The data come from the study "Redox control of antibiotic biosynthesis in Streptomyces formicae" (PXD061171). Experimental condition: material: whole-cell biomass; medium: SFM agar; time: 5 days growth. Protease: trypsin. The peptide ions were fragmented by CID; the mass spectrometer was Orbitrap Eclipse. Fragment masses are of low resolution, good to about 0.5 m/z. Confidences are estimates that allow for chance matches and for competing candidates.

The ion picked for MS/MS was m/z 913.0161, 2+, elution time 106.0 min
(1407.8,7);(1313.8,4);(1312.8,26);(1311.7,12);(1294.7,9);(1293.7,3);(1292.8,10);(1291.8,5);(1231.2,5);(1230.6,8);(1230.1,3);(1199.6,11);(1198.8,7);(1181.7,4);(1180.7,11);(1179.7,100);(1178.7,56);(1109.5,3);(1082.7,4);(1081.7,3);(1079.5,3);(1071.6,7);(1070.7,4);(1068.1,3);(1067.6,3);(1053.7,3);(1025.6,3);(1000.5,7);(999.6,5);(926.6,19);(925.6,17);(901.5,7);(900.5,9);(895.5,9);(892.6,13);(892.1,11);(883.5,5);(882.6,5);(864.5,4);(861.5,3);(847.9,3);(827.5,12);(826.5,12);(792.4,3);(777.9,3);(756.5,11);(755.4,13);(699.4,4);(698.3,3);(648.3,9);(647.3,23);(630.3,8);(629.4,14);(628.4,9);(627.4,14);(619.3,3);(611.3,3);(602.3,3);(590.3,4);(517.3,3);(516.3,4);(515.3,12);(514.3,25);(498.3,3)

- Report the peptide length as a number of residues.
  It contains 18 residues.

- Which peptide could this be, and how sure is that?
  GTLFDLPGVVAGALPELR 0.99

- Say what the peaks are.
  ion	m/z
y4	514.3
a6	619.3
y5	627.4
b6-H2O	629.4
b6	647.3
b6 isotope	648.3
y6	698.3
y7	755.4
y8	826.5
b9-H2O	882.6
b9	900.5
b9 isotope	901.5
y9	925.6
b10	999.6
b11	1070.7
y11	1081.7
b12-H2O	1109.5
y12	1178.7
b13	1198.8
y13	1291.8
b14	1311.7

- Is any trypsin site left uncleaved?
  Missed cleavages: none.

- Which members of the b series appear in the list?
  b6, b9, b10, b11, b13 and b14.

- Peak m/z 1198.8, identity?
  You are looking at b13 at m/z 1198.8, which corresponds to the first 13 residues (GTLFDLPGVVAGA), charge 1+.

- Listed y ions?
  y4, y5, y6, y7, y8, y9, y11, y12 and y13.